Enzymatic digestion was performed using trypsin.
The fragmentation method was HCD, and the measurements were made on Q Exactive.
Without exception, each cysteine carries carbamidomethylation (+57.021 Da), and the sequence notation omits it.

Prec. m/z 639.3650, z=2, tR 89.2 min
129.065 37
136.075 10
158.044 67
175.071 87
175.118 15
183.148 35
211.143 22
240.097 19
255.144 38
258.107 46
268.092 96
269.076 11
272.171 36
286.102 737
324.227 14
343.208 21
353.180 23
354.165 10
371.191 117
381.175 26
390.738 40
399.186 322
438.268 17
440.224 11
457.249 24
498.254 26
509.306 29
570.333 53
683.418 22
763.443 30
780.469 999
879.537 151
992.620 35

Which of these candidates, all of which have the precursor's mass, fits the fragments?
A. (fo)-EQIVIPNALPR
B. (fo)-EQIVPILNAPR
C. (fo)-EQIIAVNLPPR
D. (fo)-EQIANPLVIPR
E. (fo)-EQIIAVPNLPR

Candidate B.

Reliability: 0.90
Fragment assignments:
ion	m/z
b_1	158.044
y_1	175.118
PI-CO internal	183.148
PI internal	211.143
y_2-NH3	255.144
a_2	258.107
b_2-H2O	268.092
b_2-NH3	269.076
y_2	272.171
b_2	286.102
PIL internal	324.227
y_3	343.208
a_3	371.191
b_3-H2O	381.175
y_7^2	390.738
b_3	399.186
QIVP internal	438.268
y_4-NH3	440.224
y_4	457.249
b_4	498.254
PILNA internal	509.306
y_5	570.333
y_6	683.418
y_7-NH3	763.443
y_7	780.469
y_8	879.537
y_9	992.620